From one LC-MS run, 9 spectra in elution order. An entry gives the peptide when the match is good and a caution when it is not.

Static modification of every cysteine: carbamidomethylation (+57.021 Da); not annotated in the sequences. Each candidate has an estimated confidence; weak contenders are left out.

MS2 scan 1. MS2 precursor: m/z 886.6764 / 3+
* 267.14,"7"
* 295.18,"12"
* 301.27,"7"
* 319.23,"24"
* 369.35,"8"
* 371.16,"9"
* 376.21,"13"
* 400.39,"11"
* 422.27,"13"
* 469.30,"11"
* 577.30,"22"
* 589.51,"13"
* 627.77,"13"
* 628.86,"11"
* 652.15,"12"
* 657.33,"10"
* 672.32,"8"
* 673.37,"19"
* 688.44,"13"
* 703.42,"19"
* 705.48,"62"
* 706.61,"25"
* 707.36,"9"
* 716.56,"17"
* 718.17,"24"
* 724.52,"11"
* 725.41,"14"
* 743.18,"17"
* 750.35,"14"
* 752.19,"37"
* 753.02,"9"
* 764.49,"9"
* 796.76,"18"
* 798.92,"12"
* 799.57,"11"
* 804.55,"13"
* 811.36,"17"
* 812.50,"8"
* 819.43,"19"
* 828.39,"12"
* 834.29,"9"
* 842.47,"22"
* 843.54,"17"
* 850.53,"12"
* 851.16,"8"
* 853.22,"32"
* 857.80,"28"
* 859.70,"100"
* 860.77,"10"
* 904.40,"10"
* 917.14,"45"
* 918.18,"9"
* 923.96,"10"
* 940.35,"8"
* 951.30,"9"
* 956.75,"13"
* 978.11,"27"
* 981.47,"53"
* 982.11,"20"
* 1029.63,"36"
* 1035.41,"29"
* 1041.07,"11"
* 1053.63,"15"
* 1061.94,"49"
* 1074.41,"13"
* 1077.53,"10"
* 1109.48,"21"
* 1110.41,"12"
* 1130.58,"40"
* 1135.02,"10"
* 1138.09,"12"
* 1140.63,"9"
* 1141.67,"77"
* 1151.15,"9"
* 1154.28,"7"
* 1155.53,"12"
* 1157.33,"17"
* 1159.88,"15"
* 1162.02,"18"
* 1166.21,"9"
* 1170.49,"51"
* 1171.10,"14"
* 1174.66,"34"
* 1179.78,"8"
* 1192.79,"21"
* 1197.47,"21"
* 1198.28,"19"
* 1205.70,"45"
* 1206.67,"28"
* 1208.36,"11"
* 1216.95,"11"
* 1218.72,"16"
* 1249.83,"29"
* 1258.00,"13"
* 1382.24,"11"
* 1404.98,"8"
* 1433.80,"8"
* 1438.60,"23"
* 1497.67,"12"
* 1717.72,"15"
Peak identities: 301.27 -> b_3-H2O, 319.23 -> b_3, 376.21 -> b_4, 577.30 -> y_4, 657.33 -> b_12++, 688.44 -> y_5-NH3, 705.48 -> y_5, 706.61 -> y_5 isotope, 752.19 -> y_12++, 804.55 -> y_20+++, 842.47 -> y_6, 850.53 -> b_15-H2O++, 859.70 -> b_15++, 917.14 -> y_15++, 940.35 -> b_8, 982.11 -> y_16++, 1061.94 -> y_17++, 1155.53 -> b_10, 1170.49 -> y_19++, 1249.83 -> y_21++, 1717.72 -> b_15
Interpretation: CSAGCCEDSQASM(ox)QQ(deam)VHQCIER - 40%; alternatively CSAGCCEDSQASM(ox)QQVHQ(deam)CIER - 40%; alternatively CSAGCCEDSQASM(ox)Q(deam)QVHQCIER - 15%
Neutral mass: 2657.007 Da

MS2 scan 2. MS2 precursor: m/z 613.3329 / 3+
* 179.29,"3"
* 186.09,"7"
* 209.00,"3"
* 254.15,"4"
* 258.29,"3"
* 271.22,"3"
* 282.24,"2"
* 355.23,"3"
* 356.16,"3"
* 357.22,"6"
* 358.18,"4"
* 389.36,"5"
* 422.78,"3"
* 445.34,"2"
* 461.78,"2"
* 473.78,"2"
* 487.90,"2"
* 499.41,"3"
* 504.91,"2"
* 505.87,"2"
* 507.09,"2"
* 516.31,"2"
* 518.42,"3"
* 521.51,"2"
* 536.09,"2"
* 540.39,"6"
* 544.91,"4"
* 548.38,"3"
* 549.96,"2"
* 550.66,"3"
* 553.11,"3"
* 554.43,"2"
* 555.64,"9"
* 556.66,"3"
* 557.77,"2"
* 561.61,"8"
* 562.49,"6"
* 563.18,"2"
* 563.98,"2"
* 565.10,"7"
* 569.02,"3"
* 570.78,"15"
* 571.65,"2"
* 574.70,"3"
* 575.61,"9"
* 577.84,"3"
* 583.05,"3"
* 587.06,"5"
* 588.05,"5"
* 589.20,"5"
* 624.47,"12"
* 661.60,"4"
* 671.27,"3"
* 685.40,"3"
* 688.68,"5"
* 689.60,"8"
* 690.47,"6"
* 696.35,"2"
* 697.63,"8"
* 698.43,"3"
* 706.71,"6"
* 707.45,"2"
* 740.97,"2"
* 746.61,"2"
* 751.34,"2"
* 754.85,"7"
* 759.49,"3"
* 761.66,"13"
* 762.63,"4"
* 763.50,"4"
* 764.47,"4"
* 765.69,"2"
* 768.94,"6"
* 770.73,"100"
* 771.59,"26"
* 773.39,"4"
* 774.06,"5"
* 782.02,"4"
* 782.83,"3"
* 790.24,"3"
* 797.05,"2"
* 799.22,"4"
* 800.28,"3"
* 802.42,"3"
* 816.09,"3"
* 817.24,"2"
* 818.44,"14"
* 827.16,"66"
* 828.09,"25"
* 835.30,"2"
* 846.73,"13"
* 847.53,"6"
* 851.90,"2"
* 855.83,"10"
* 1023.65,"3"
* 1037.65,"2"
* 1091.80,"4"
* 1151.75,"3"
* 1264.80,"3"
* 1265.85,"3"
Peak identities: 761.66 -> y_15-H2O++, 770.73 -> y_15++, 818.44 -> y_16-H2O++ or y_16-NH3++, 827.16 -> y_16++, 846.73 -> y_8 or b_17++, 855.83 -> b_9
Interpretation: ANLGSTLTPHHPPALPSK - 70%
Neutral mass: 1836.977 Da

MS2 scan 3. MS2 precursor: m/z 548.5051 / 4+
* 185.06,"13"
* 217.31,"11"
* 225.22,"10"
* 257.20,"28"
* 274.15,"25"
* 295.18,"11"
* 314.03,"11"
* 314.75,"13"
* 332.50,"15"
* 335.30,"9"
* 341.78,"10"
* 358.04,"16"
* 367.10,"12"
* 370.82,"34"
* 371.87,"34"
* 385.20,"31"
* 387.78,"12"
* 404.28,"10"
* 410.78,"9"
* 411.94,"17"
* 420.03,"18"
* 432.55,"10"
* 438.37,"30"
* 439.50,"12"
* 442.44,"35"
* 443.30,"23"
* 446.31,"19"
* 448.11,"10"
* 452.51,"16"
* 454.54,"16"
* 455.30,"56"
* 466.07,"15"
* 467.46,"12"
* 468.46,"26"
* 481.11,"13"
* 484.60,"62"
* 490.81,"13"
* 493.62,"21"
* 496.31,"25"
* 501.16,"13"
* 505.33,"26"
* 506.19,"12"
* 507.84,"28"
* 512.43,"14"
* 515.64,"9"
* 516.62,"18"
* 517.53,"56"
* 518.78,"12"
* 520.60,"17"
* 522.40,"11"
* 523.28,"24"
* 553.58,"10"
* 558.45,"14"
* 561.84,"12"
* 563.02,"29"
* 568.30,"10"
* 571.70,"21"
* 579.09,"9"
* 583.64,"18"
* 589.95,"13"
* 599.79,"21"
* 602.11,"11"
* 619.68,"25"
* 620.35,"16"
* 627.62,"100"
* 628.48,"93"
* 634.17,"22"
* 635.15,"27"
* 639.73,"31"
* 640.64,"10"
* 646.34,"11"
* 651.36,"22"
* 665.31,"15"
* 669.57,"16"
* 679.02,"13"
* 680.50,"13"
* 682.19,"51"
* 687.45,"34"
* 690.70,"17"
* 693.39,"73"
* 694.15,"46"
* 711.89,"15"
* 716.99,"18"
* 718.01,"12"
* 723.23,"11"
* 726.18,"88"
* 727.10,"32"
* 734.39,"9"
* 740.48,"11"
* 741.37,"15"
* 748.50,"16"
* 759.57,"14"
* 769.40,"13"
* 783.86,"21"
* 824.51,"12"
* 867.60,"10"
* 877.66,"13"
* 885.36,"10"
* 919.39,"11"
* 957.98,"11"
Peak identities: 274.15 -> b_2, 370.82 -> b_6++, 385.20 -> y_6++, 438.37 -> y_3, 439.50 -> y_3 isotope, 484.60 -> y_12+++, 589.95 -> b_10++, 682.19 -> y_5, 693.39 -> y_17+++, 711.89 -> b_12++, 726.18 -> y_12++, 740.48 -> b_6, 769.40 -> y_6, 877.66 -> b_15++
Interpretation: LCNTHNPVIEEN(deam)SEDKYK - 90%
Formula: C92H143N25O35S; Monoisotopic mass: 2189.9899 Da; Neutral mass: 2189.991 Da; Order taken from the database: N3-N6, P7-E10, E11-N12, E14-D15, K16-K18

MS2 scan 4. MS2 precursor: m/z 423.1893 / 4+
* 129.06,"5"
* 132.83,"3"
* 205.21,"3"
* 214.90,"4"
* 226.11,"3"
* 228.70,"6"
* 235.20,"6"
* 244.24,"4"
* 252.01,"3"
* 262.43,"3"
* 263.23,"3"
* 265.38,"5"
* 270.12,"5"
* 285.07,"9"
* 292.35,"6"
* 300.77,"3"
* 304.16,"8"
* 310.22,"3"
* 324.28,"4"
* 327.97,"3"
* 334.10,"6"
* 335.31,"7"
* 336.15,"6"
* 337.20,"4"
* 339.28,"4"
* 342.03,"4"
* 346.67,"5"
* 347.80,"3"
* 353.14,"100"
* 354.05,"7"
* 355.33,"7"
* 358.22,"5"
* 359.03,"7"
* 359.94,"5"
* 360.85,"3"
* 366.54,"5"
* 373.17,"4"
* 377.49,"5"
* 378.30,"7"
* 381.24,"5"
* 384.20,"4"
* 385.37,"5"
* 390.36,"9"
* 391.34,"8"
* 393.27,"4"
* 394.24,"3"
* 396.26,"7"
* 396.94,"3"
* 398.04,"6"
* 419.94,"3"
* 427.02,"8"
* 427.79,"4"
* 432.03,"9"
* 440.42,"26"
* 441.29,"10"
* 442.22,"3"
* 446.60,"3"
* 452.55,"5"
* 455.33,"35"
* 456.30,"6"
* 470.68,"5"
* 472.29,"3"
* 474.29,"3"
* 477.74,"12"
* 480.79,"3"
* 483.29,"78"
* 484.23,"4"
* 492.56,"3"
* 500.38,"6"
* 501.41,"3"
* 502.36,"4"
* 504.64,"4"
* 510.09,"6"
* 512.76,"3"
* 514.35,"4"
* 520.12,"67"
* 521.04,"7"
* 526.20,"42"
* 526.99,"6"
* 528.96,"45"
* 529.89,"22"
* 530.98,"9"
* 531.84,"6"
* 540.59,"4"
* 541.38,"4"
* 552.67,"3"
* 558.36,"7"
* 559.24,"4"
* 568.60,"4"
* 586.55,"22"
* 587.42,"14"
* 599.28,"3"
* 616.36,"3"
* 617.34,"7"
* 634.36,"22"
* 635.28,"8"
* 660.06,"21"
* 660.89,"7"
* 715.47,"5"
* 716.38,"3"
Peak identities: 285.07 -> y_6+++, 353.14 -> y_8+++, 427.02 -> y_6++, 440.42 -> y_10+++, 455.33 -> y_7++, 472.29 -> y_3, 483.29 -> y_11+++, 526.20 -> y_12+++, 528.96 -> y_8++, 586.55 -> y_9++, 634.36 -> b_5, 635.28 -> b_5 isotope, 660.06 -> y_10++
Interpretation: NEKFDFGHWGHCR - 85%
Formula: C75H100N24O20S; Monoisotopic mass: 1688.7266 Da; Neutral mass: 1688.728 Da; Order taken from the database: H8-G10, H11-R13

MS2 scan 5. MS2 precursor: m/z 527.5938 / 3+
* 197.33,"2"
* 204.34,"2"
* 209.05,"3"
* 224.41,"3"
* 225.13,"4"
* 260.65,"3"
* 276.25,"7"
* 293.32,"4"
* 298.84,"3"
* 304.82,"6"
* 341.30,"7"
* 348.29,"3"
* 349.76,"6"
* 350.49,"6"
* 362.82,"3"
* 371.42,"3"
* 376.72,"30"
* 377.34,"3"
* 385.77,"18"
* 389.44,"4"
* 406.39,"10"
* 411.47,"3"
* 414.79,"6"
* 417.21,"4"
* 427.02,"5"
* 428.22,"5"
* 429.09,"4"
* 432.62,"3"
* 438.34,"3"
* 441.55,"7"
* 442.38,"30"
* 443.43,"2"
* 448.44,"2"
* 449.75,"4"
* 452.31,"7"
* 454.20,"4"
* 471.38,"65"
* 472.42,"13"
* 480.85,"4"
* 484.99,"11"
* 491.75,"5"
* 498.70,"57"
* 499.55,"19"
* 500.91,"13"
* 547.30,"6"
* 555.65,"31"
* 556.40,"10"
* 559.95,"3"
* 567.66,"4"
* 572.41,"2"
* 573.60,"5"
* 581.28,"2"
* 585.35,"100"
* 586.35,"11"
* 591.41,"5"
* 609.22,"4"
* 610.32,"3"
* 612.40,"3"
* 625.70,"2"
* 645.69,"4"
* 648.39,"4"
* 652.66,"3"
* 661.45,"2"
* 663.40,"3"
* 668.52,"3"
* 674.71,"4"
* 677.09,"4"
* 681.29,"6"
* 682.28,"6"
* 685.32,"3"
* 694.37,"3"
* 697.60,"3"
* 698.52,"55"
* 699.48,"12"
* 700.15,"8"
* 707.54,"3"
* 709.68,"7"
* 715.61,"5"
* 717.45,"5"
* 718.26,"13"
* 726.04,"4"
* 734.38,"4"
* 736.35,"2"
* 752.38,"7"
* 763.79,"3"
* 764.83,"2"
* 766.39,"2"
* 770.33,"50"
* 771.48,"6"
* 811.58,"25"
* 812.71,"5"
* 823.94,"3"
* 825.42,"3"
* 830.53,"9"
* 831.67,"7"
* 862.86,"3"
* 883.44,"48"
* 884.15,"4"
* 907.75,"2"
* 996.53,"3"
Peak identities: 406.39 -> y_3-NH3 or y_6++, 442.38 -> b_7++, 448.44 -> b_3, 498.70 -> y_8++, 585.35 -> b_4, 586.35 -> b_4 isotope, 698.52 -> y_5, 699.48 -> y_5 isotope, 718.26 -> b_11++, 883.44 -> b_7, 996.53 -> y_8
Interpretation: YRQHPSNFQFQ(deam)K - 75%; alternatively YRQHPSNFQ(deam)FQK - 15%
Neutral mass: 1579.760 Da

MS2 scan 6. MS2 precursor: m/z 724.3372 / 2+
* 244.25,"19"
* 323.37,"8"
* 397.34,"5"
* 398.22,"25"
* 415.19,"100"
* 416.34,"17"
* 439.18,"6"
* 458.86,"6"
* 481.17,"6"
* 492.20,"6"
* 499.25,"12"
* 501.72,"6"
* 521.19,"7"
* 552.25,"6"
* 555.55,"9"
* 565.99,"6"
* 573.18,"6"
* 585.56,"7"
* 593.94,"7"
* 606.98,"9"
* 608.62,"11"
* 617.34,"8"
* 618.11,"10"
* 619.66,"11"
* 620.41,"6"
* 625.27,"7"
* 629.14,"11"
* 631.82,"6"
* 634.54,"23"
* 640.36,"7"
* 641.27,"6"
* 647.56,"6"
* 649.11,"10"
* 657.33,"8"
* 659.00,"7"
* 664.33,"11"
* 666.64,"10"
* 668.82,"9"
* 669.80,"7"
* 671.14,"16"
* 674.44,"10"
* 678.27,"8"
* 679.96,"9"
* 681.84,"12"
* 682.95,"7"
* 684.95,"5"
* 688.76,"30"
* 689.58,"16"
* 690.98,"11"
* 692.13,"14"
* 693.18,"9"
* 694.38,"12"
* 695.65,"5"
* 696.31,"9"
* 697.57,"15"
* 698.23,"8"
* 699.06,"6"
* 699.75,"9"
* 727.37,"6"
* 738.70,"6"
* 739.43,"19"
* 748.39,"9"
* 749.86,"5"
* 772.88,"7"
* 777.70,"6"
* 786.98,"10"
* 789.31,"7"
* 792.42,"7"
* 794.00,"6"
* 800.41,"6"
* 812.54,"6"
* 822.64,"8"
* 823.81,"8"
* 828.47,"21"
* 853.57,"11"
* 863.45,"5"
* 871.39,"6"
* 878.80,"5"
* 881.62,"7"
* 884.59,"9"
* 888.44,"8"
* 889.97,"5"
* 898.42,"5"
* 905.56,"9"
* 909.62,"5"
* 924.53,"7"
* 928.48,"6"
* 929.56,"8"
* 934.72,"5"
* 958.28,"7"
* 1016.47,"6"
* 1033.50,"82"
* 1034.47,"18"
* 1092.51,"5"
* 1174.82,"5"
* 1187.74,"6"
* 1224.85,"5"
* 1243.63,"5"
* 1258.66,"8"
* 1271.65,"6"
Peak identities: 398.22 -> y_5-NH3, 415.19 -> y_5, 416.34 -> y_5 isotope, 521.19 -> b_4, 748.39 -> b_6, 828.47 -> y_9, 863.45 -> b_7, 1016.47 -> b_9-NH3, 1033.50 -> b_9, 1034.47 -> b_9 isotope, 1187.74 -> b_11, 1258.66 -> b_12
Interpretation: EYVEVQDGLPGAGN - 99%
Formula: C62H94N16O24; Monoisotopic mass: 1446.6627 Da; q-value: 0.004; Neutral mass: 1446.660 Da; Order taken from the database: E1-E4, G8-L9, P10-G11, G13-N14

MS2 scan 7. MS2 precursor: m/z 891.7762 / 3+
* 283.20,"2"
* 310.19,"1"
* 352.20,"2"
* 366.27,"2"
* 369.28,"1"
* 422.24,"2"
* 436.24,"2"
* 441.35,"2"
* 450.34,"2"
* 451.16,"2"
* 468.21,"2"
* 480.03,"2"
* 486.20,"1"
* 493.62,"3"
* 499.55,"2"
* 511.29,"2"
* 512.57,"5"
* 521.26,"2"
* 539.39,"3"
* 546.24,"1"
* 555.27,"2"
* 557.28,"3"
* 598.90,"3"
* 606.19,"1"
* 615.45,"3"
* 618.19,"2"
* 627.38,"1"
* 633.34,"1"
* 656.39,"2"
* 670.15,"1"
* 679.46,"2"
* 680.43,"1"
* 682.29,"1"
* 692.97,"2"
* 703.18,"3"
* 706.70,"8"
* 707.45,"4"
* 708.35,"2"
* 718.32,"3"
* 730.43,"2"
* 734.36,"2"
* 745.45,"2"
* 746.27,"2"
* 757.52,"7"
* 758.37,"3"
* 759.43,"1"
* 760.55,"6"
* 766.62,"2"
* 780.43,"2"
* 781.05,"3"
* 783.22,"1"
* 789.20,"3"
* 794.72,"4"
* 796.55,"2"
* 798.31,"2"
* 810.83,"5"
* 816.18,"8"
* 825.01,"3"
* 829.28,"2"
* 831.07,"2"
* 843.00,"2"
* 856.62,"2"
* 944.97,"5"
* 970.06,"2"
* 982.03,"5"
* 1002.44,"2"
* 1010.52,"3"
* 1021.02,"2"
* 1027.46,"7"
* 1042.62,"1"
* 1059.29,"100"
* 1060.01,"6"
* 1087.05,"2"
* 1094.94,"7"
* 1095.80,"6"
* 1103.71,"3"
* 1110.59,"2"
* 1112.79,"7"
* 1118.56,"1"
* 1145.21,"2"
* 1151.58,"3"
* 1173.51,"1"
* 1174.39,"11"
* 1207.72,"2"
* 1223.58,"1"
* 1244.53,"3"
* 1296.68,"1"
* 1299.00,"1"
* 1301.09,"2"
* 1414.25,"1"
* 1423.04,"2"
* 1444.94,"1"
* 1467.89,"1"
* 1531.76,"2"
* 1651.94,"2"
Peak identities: 539.39 -> b_6-H2O, 557.28 -> b_6, 798.31 -> y_6-NH3, 982.03 -> y_16++, 1027.46 -> y_8, 1059.29 -> y_18++
Interpretation: EVVGTAPGPVFM(ox)DSENLVQVRPCR - 35%
Neutral mass: 2672.307 Da

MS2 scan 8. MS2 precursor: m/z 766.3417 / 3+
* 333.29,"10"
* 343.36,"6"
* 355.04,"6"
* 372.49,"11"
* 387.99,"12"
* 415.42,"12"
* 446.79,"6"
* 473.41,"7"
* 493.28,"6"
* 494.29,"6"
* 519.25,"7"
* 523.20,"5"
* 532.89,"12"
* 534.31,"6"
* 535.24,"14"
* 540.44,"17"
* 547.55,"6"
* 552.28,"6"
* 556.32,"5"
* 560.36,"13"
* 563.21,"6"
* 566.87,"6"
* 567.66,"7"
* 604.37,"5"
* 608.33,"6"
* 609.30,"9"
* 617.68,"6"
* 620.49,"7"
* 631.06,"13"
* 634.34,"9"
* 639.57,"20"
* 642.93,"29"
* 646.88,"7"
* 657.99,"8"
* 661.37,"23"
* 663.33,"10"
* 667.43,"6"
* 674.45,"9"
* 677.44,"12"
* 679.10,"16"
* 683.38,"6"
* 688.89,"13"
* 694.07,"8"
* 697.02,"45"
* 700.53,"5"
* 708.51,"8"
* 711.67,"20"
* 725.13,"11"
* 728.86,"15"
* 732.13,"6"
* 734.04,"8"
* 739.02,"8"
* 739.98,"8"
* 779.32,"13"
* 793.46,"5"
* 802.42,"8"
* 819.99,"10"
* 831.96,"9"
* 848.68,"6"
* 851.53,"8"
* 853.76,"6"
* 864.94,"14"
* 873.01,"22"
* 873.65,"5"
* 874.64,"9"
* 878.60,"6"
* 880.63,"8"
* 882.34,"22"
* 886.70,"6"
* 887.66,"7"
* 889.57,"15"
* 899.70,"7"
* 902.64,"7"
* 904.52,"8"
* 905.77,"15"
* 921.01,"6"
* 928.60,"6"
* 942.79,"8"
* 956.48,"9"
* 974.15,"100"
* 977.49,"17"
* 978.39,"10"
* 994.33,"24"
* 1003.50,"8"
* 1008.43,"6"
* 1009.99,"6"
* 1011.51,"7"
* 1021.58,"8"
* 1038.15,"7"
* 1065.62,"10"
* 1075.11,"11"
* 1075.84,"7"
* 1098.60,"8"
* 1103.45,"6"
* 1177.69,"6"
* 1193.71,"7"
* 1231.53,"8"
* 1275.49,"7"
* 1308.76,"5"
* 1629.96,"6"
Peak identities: none
Interpretation: unassigned
Neutral mass: 2296.003 Da

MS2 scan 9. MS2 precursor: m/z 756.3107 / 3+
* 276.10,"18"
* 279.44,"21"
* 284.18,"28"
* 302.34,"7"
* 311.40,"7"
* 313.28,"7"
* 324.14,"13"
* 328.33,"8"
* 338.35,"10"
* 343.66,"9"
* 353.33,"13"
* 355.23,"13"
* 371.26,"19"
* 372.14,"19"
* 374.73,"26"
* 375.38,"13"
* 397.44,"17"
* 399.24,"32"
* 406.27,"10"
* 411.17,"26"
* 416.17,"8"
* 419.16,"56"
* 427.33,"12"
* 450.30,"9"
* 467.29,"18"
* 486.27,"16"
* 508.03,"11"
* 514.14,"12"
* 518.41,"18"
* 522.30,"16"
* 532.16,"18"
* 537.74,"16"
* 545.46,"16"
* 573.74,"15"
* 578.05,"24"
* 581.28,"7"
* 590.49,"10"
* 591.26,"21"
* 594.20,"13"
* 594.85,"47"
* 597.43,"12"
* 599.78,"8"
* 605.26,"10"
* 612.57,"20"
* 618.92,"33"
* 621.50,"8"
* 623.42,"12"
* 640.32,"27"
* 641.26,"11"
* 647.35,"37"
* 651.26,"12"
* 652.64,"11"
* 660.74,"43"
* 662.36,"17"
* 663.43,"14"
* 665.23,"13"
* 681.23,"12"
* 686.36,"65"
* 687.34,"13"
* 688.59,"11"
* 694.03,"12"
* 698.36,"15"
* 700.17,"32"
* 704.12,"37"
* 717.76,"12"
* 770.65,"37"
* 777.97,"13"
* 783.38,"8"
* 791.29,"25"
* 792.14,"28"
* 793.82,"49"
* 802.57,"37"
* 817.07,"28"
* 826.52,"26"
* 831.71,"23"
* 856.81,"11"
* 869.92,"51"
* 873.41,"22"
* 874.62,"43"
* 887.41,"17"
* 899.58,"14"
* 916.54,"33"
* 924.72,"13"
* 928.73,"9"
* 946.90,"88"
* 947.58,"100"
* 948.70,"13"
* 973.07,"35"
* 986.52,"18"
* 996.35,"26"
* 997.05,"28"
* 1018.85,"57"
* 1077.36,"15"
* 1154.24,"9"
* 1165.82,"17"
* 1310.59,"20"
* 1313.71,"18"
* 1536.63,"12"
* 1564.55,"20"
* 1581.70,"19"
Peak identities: 276.10 -> b_2, 419.16 -> y_3, 522.30 -> b_4, 532.16 -> y_4, 660.74 -> b_11++, 686.36 -> y_6, 687.34 -> y_6 isotope, 791.29 -> b_13++, 793.82 -> y_14++, 873.41 -> y_15++, 946.90 -> y_16++, 947.58 -> y_8, 948.70 -> y_8 isotope, 996.35 -> y_17++, 1581.70 -> b_13
Interpretation: DCVFCELTDSATCPGIPM(ox)R plus a sodium ion in place of a proton (+21.982 Da), site not determined - 80%; alternatively DCVFCELTDSATCPGIP(ox)MR + a sodium ion in place of a proton (+21.982 Da) (site open) - 10%
Neutral mass: 2265.910 Da

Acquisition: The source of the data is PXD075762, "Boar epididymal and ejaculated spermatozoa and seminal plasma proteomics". The origin of the sample is Sus scrofa domesticus. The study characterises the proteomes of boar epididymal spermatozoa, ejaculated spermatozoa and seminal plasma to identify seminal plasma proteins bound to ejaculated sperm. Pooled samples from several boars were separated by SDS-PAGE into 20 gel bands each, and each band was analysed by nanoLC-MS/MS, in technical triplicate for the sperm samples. Sample conditions: strain: Pietrain; material: ejaculated spermatozoa; health: mature fertile; fraction: gel band 18; extract: SDS extraction, SDS-PAGE in-gel tryptic digest. Proteins were subjected to digestion with trypsin. The mass spectrometer used was LTQ Orbitrap Velos, with CID as the fragmentation method. Expect fragment mass errors of up to 0.5 m/z.